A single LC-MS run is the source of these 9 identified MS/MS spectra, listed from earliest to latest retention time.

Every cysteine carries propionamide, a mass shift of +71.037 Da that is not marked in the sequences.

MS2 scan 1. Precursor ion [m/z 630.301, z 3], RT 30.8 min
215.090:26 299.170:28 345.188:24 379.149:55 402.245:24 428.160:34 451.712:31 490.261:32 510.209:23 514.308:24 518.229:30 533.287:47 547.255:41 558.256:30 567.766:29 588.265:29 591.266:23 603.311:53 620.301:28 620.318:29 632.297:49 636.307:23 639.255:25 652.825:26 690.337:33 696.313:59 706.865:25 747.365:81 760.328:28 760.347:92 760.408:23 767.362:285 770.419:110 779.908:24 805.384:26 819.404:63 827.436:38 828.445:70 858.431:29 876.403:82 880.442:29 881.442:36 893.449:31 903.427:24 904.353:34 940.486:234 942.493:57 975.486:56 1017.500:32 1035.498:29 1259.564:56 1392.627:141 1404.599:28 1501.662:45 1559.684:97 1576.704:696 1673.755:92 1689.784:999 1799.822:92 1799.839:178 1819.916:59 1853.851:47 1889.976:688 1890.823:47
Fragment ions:
y4	533.287
y11²⁺	696.313
y12²⁺ +Q	760.347
y13 +G	1576.704
y14 +L	1689.784
y7-NH3	858.431
y12-H2O	1501.662
y13-NH3	1559.684
y15-H2O	1799.839
int(QLG)	299.170
Proposed sequence: AQLGQEEEERGECLAR, probability 0.90
Formula: C75H125N25O30S
Residues the ladder does not order: A1-Q2, E6-E12, C13-R16

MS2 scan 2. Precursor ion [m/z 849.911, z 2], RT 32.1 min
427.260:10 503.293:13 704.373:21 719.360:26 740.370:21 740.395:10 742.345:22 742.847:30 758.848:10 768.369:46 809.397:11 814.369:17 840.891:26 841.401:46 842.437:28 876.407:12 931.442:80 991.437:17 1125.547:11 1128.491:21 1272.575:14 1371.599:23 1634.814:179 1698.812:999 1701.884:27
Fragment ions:
y4	503.293
y6 +SE	719.360
y8 +PD	931.442
y10 +GH	1125.547
y11 +M(ox)	1272.575
b4	427.260
b7 +M(ox)GH	768.369
b7-CH4SO	704.373
p-H2O²⁺	840.891
p-NH3²⁺	841.401
p	1698.812
Proposed sequence: ALLEM(ox)GHPDSEQISR, probability 0.90
Formula: C70H115N21O26S
Residues the ladder does not order: A1-E4, G6-H7, P8-D9, S10-E11, Q12-R15

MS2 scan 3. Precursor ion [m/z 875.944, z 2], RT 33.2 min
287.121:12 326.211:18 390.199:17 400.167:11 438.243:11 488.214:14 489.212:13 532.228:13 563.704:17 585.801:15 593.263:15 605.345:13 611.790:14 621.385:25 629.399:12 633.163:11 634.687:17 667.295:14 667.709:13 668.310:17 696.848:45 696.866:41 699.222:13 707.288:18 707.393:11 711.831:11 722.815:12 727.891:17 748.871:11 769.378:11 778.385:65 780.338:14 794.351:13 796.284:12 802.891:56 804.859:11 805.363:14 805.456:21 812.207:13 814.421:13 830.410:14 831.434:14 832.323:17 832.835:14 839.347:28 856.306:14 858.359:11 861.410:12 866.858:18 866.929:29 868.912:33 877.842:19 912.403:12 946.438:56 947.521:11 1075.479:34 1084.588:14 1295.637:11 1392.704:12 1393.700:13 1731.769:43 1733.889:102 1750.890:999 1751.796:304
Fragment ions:
y5	667.295
y8 +AAH	946.438
y11 +LHV	1295.637
y12 +P	1392.704
y12²⁺	696.848
b8	805.456
b10 +AA	947.521
b11 +H	1084.588
b15²⁺	802.891
y7-NH3	858.359
b5-H2O	438.243
p-H2O²⁺	866.929
p	1750.890
y12 M+1	1393.700
Proposed sequence: SGLTPLHVAAHYDNQK, probability 0.90
Formula: C77H119N23O24
Residues the ladder does not order: S1-T4, L6-V8, Y12-Q15

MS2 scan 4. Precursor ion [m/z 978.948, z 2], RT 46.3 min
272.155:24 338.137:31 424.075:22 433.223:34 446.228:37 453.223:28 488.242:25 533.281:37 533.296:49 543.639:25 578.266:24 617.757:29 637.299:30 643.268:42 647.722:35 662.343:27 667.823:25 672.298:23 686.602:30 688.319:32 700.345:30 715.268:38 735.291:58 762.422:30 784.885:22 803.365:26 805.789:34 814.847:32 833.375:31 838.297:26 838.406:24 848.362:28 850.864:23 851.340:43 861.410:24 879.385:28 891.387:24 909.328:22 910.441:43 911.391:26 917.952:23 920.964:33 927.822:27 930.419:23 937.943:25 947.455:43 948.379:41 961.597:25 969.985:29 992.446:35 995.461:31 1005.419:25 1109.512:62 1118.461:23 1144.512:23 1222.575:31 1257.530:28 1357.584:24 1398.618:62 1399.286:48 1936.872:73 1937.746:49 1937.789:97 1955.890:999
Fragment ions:
y5	533.296
y6 +E	662.343
y9 +SM(ox)V	995.461
y10 +N	1109.512
y11 +I	1222.575
b5	446.228
b7 +DC	735.291
Proposed sequence: ISSASDCINSM(ox)VEGSELK, probability 0.90
Formula: C78H133N21O33S2
Residues the ladder does not order: I1-S5, D6-C7, S10-V12, G14-K18

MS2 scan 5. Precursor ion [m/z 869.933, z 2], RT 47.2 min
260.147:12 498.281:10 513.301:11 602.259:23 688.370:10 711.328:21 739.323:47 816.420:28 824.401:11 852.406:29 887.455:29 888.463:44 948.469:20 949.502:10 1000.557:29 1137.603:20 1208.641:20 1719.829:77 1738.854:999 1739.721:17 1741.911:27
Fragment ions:
y6	688.370
y7 +Q	816.420
y8 +A	887.455
y9 +L	1000.557
y10 +H	1137.603
y11 +A	1208.641
b5	602.259
b6 +H	739.323
b7 +L	852.406
a2	260.147
a6	711.328
p	1738.854
Proposed sequence: CLENAHLAQALEAER, probability 0.90
Formula: C72H119N23O25S
Residues the ladder does not order: C1-N4, A10-R15

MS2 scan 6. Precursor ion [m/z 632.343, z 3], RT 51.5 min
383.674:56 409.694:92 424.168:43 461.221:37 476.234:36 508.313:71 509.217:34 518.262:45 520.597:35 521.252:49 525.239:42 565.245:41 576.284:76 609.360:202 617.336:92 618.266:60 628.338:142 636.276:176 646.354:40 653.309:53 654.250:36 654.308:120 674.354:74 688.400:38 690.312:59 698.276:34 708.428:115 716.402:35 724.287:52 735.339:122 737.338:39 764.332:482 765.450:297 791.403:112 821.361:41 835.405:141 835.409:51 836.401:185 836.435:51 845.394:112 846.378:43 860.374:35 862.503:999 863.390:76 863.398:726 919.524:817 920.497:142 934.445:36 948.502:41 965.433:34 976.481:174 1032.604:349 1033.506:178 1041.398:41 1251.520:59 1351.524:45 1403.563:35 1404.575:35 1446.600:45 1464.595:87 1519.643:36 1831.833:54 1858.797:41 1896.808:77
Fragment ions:
y4	508.313
y5 +T	609.360
y6 +V	708.428
y7 +G	765.450
y8 +P	862.503
y9 +G	919.524
y10 +L	1032.604
b7	636.276
b8 +Q	764.332
b9 +V	863.398
b10 +L	976.481
b11 +G	1033.506
b7-H2O	618.266
b9-H2O	845.394
b9-NH3	846.378
a9	835.405
int(PGVTY)	518.262
Proposed sequence: GAPHASDQVLGPGVTYVVK, probability 0.99
Formula: C85H135N23O26
Residues the ladder does not order: G1-D7, Y16-K19

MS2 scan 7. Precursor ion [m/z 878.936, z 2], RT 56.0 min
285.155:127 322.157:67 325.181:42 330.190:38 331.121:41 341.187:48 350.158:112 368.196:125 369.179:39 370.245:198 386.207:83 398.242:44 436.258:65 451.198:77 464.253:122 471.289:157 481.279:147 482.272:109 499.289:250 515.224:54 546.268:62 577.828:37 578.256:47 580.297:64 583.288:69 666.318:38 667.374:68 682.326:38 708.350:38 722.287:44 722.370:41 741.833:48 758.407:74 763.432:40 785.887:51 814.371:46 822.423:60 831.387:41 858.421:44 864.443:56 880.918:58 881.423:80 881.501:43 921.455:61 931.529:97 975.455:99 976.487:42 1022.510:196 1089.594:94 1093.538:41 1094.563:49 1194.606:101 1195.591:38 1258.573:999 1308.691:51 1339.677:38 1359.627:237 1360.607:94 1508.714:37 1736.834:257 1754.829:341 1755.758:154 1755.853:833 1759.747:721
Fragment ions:
y4	583.288
y8	975.455
y11 +PAD	1258.573
y12 +T	1359.627
b3 +IGN	285.155
b4 +I	398.242
b5 +T	499.289
b7 +PA	667.374
b5-H2O	481.279
a4	370.245
a5	471.289
Proposed sequence: IGNITPADAGTYYCVK, probability 0.90
Formula: C78H121N19O25S
Residues the ladder does not order: I1-N3, P6-A7, A9-Y12, Y13-K16

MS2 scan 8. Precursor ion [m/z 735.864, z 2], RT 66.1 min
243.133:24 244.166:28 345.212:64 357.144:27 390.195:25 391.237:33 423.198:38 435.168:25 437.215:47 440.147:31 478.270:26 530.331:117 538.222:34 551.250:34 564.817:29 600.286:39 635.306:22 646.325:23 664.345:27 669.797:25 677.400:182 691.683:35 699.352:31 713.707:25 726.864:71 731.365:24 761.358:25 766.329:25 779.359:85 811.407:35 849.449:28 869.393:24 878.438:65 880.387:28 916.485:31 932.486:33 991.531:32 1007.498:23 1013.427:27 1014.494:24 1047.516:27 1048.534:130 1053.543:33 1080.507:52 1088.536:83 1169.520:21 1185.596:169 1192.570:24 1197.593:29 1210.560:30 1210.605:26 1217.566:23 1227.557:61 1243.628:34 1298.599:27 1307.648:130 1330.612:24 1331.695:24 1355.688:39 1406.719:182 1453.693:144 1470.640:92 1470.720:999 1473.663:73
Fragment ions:
y3 +PTK	345.212
y10	1210.605
y11 +P	1307.648
b3 +YPC	435.168
b8	1013.427
y10-H2O	1192.570
p-H2O²⁺	726.864
p	1470.720
Proposed sequence: YPCFM(ox)GINIPTK, probability 0.90
Formula: C67H103N15O18S2
Residues the ladder does not order: F4-N8, P10-K12

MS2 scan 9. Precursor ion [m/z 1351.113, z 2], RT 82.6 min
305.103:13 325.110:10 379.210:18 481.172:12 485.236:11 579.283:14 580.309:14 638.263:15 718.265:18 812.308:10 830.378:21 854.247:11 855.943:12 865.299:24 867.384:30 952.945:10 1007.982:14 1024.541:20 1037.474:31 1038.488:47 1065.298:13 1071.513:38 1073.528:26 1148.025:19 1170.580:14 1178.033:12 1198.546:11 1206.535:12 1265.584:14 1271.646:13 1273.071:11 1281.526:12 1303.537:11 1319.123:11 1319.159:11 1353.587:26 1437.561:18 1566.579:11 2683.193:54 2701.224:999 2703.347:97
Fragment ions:
y7	830.378
y9 +IQ	1071.513
y10 +V	1170.580
y11 +T	1271.646
y21²⁺	1198.546
b7	638.263
b8 +C	812.308
p-CH4SO²⁺	1319.123
p	2701.224
Proposed sequence: SAM(ox)GAGFCYINDLTVIQSTQGM(ox)YK, probability 0.90
Formula: C116H181N29O39S3
Residues the ladder does not order: S1-M3, G4-F7, Y9-L13, I16-Q17, S18-K24

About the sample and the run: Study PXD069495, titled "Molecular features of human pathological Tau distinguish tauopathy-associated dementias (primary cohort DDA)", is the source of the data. The specimen is from Homo sapiens. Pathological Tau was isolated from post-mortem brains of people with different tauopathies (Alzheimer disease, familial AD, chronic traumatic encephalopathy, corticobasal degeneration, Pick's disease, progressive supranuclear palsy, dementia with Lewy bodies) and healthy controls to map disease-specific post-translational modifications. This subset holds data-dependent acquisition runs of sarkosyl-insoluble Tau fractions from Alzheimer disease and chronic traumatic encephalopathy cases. Proteins were subjected to digestion with trypsin. Tandem mass spectra were obtained on timsTOF Pro.